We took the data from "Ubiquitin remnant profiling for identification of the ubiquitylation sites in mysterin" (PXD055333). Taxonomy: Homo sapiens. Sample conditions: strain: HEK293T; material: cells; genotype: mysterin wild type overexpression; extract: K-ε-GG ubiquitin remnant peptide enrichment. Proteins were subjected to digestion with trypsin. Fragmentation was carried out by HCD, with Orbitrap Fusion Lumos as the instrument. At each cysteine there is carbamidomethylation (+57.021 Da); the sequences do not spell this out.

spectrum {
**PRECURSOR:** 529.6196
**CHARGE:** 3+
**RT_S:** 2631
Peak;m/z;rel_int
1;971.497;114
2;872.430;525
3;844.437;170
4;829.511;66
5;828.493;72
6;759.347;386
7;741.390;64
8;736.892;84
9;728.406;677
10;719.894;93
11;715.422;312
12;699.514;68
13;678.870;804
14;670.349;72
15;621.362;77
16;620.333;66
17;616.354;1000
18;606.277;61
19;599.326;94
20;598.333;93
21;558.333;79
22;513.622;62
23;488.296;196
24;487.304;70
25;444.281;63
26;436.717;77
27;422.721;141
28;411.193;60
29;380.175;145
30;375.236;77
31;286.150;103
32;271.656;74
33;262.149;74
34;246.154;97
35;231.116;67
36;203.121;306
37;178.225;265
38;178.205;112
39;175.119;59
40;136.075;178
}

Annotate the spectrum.
616.354 = y4, 678.870 = y10++, 728.406 = y11++, 872.430 = b7, 759.347 = b6, 715.422 = y5, 203.121 = a2, 488.296 = y3, 844.437 = a7, 380.175 = b6++, 971.497 = b8, 286.150 = internal RE, 246.154 = y2, 599.326 = y4-NH3, 719.894 = y11-NH3++, 621.362 = y9++, 436.717 = b7++, 670.349 = y10-NH3++, 828.493 = y6, 231.116 = b2, 175.119 = y1

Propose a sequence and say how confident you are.
1. MVDREQLVQK(gg)AR (confidence 0.99)

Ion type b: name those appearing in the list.
b2, b6, b7 and b8.

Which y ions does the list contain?
y1, y2, y3, y4, y5, y6, y9, y10 and y11.

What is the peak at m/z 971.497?
Identity of m/z 971.497: b8 - the first 8 residues (MVDREQLV), charge 1+.